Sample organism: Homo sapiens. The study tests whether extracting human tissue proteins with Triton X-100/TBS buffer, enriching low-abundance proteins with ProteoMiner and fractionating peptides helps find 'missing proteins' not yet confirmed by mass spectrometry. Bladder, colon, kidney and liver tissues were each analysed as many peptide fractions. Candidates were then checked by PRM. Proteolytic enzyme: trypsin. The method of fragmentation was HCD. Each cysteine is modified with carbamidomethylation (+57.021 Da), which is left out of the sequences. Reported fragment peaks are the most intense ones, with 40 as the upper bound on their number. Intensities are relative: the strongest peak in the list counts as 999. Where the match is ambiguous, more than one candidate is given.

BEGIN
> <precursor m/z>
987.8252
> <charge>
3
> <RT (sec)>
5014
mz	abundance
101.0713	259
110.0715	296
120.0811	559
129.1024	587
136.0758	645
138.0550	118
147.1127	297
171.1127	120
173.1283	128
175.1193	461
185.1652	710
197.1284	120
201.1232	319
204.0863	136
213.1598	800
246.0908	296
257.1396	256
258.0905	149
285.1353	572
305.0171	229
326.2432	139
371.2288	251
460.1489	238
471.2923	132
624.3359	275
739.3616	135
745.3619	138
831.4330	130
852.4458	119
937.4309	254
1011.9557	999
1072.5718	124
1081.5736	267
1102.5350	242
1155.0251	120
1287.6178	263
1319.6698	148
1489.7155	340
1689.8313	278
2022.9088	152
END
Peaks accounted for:
101.0713	immonium Q
129.1024	y1-H2O
136.0758	immonium Y
147.1127	y1
171.1127	int GI
173.1283	int LS-CO
185.1652	a2
201.1232	int LS
213.1598	b2
258.0905	int PC
326.2432	b3
460.1489	int PCSD
624.3359	y5
739.3616	y6
852.4458	y7
1011.9557	y17^2
1102.5350	y9
1287.6178	y11
2022.9088	y17
Sequence: VILSQLDGIPCSDYINASYIDGYKEK
Conf.: highly likely
Other contenders: -
Mods: only the fixed ones
Theoretical neutral mass: 2960.4477 Da
Backbone bonds with an ion: 9 of 25
From protein: Receptor-type tyrosine-protein phosphatase epsilon (PTPRE, P23469)
Organism: Homo sapiens
Stretches of unproven order: V1-I2, S4-I9, P10-I15, N16-A17, S18-Y19, G22-E25